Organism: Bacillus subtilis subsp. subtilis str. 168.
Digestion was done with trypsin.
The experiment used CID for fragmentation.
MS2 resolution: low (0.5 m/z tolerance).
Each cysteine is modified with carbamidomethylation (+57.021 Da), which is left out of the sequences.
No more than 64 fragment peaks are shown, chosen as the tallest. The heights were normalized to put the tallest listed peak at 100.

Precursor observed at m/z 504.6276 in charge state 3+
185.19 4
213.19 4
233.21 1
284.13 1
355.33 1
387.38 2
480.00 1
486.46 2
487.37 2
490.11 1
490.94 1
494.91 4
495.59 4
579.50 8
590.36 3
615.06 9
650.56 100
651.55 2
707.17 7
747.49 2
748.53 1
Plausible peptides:
1. VLAAGVIDGRNIWK [fairly high]
Molecular formula: C69H114N20O18; Monoisotopic mass: 1510.8620 Da; Error: -0.7 ppm; Protein match: 5-methyltetrahydropteroyltriglutamate--homocysteine methyltransferase (metE, P80877); Protein positions: 283-296; Observed mass: 1510.861 Da; Order not shown by the fragments: G5-I12, W13-K14
Peak assignments: y12^2 = 650.56, y11^2 = 615.06, y10^2 = 579.50, y13^2 = 707.17, b2 = 213.19, a2 = 185.19, b12^2 = 590.36